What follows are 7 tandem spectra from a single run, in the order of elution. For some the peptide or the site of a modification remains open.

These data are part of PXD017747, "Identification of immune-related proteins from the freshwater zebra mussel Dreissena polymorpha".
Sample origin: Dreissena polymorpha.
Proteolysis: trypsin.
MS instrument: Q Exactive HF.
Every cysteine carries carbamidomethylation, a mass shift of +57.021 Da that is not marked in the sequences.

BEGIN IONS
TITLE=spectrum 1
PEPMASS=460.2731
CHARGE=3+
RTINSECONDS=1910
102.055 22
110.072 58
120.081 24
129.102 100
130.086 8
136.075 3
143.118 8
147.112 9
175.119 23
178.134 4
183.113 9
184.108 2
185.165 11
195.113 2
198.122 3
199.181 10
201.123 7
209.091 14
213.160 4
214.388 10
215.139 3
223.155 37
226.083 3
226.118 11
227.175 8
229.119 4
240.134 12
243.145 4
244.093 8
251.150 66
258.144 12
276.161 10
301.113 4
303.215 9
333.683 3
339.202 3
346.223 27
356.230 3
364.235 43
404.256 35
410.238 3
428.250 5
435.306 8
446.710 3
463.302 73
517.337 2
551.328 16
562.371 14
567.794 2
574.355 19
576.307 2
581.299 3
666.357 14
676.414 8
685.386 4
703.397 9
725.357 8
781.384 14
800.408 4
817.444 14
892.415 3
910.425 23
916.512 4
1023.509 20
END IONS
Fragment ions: imm. E 102.055 | imm. H 110.072 | y1-H2O 129.102 | y1-NH3 130.086 | y1 147.112 | internal IV-CO 185.165 | internal LI-CO 199.181 | internal IV 213.160 | a2 223.155 | internal NE-H2O 226.083 | internal LI 227.175 | internal NE 244.093 | b2 251.150 | y2-H2O 258.144 | internal NEG 301.113 | b3-H2O 346.223 | b3 364.235 | y3 404.256 | internal EGIK 428.250 | a4 435.306 | b4 463.302 | y4 517.337 | b5 562.371 | y5 574.355 | b6 676.414 | y6-H2O 685.386 | y6 703.397 | y7-NH3 800.408 | y7 817.444 | y8 916.512
First choice: HLIVVNEGIKEK [moderate]

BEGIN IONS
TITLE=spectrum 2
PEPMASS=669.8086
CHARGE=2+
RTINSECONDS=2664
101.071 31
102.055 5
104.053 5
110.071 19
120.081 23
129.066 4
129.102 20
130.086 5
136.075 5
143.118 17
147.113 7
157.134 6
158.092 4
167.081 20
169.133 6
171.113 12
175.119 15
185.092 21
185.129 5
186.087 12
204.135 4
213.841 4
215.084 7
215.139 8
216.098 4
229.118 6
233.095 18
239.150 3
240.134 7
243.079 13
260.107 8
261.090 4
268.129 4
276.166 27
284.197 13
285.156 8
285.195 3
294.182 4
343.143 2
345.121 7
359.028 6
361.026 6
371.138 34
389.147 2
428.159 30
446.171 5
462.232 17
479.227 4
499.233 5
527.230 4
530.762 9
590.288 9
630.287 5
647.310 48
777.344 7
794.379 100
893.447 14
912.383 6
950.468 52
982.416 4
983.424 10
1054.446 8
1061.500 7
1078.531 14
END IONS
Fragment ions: no ion series assigned
First choice: not identified

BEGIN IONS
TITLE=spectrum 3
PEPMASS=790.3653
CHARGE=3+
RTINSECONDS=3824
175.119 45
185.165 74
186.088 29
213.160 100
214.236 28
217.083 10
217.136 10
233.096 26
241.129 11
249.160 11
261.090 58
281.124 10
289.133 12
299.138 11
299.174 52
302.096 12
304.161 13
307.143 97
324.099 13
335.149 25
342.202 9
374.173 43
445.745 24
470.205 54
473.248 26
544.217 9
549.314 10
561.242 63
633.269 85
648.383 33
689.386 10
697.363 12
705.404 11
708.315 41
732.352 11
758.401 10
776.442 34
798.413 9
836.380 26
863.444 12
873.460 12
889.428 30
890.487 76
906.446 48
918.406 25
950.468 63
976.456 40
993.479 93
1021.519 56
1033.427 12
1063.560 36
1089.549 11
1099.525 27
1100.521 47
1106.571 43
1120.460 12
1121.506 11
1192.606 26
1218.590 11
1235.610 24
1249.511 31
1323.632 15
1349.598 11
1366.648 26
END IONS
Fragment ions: y1 175.119 | b2-NH3 241.129 | y4 2+ 281.124 | y2 335.149 | y4-NH3 544.217 | y4 561.242 | b6 697.363 | y5 708.315 | b7 798.413 | y7 836.380 | b9 1099.525 | b9 iso1 1100.521
First choice: TRPQVDTWDFGNNGAFPECR as its M+2 isotope [moderate]; TRPQVDTWDFGNN[+0.9840]GAFPECR as its M+1 isotope [very weak]
A deamidated peptide is hard to tell from a heavier isotope of the unmodified one.
Protein match: Uncharacterized protein (DPMN_153821, A0A9D4FQL9); Protein positions: 521-540; Species: Dreissena polymorpha

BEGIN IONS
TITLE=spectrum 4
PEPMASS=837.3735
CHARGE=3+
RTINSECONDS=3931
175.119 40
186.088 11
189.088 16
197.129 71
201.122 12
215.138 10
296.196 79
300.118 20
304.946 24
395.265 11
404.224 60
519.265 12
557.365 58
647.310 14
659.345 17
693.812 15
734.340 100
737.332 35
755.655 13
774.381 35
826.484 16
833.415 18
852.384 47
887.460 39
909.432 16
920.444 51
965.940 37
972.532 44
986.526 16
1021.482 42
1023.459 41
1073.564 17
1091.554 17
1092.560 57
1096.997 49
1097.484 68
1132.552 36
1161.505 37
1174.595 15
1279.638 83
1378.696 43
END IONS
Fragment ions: no ion series assigned
First choice: unknown

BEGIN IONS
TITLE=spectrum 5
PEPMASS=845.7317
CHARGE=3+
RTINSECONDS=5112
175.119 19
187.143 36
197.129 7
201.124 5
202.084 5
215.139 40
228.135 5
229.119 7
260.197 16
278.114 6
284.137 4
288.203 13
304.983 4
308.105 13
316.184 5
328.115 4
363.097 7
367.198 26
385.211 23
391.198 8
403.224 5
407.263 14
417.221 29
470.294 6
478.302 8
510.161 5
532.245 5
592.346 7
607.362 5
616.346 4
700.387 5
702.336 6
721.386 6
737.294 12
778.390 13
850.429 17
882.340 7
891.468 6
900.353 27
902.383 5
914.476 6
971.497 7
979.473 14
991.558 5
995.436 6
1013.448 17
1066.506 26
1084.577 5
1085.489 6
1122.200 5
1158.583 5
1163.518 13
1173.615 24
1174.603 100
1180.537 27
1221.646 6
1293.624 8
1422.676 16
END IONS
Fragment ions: internal IGG 228.135 | y2 260.197 | internal GGY 278.114 | b2 308.105 | internal CSD 363.097 | internal IGGY 391.198 | y3 407.263 | y4 478.302 | b4 510.161 | y5 592.346 | y6 721.386 | b7 737.294 | y7 850.429 | b8-H2O 882.340 | b8 900.353 | y8 979.473 | b9-H2O 995.436 | b9 1013.448 | y9 1066.506 | y10-NH3 1163.518 | y10 1180.537 | y11 1293.624 | y12 1422.676
First choice: FCSDIGGYLVEINSEEENAFIK as its M+1 isotope [very strong]
Calculated mass: 2533.1683 Da; Share of listed intensity explained: 38%; Protein match: C-type lectin domain-containing protein (DPMN_100975, A0A9D4LGP6); Protein positions: 379-400; Species: Dreissena polymorpha

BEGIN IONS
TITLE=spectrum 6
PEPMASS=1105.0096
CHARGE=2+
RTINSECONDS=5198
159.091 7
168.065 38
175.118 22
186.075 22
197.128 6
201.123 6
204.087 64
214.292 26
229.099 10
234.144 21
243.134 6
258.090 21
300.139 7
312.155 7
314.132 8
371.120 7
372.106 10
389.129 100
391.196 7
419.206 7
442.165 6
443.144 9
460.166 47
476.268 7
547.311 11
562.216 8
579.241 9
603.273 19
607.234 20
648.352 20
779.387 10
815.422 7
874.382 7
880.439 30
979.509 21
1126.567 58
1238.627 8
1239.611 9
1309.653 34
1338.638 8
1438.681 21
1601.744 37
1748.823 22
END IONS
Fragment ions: internal VT 201.123 | internal PM 229.099 | y2 234.144 | internal EL 243.134 | b2 258.090 | internal PMA 300.139 | b3-H2O 371.120 | b3 389.129 | b4 460.166 | y4 476.268 | y5 547.311 | a5 579.241 | b5 607.234 | y6 648.352 | y7 779.387 | y8 880.439 | y9 979.509 | y12 1309.653 | y13 1438.681 | y14 1601.744 | y15 1748.823
First choice: CPMAFYEACVVTMTAELSK as its M+1 isotope [strong]
Calculated mass: 2206.9771 Da; Share of listed intensity explained: 56%

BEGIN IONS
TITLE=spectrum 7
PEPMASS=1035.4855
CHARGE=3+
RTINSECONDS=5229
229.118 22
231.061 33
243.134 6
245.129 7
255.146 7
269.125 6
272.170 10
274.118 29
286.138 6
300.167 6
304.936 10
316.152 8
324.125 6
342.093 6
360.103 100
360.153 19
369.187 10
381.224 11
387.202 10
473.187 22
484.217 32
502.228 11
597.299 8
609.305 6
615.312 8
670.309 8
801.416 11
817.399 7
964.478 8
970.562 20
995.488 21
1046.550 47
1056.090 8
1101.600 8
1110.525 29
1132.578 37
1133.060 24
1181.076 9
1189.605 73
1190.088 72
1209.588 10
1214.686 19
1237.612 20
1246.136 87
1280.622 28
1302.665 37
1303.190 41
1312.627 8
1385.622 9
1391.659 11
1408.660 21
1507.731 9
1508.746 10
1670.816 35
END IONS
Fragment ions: b2 231.061 | internal AVD 286.138 | internal DIS 316.152 | b3-H2O 342.093 | b3 360.103 | internal PFD 360.153 | y3 381.224 | b4 473.187 | y5 609.305 | y9 995.488 | y10 1110.525 | y11 1209.588 | y12 1280.622 | y13-NH3 1391.659 | y13 1408.660 | y14 1507.731 | y14 iso1 1508.746 | y15 1670.816
First choice: DDEICPFDISQIYVQAVDSDIANNPHK as its M+1 isotope [strong]
Calculated mass: 3102.4240 Da; Share of listed intensity explained: 34%; Protein match: NTR domain-containing protein (DPMN_128611, A0A9D4JWL6); Protein positions: 854-880; Species: Dreissena polymorpha